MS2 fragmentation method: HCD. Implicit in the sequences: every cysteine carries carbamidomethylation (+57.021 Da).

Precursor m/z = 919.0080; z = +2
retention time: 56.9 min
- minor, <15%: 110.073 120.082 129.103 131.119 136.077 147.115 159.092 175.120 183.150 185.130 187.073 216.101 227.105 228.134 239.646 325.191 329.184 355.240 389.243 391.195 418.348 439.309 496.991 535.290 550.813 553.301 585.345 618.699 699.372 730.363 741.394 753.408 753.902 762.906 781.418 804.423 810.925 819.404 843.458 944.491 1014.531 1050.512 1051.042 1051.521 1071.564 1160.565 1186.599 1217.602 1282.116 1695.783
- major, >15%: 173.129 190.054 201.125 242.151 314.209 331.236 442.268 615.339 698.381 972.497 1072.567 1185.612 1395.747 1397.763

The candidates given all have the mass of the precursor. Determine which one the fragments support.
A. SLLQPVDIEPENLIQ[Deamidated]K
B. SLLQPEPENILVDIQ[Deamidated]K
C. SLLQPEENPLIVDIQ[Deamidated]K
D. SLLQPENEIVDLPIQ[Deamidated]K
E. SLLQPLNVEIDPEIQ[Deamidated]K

Answer: E
The b and y ions that match come to 8 for A, 8 for B, 7 for C, 7 for D and 13 for E.

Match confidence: very high
Labelled peaks: {"y_1-H2O": 129.103, "y_1": 147.115, "a_2": 173.129, "b_2": 201.125, "internal PE": 227.105, "internal LN": 228.134, "internal LQ": 242.151, "b_3": 314.209, "internal PLN": 325.191, "y_3": 389.243, "b_4": 442.268, "internal PLNVE": 553.301, "y_5": 615.339, "y_12²⁺": 698.381, "y_6": 730.363, "y_13-H2O²⁺": 753.408, "y_13-NH3²⁺": 753.902, "y_7": 843.458, "y_8": 972.497, "y_9": 1071.564, "y_10": 1185.612, "y_12": 1395.747}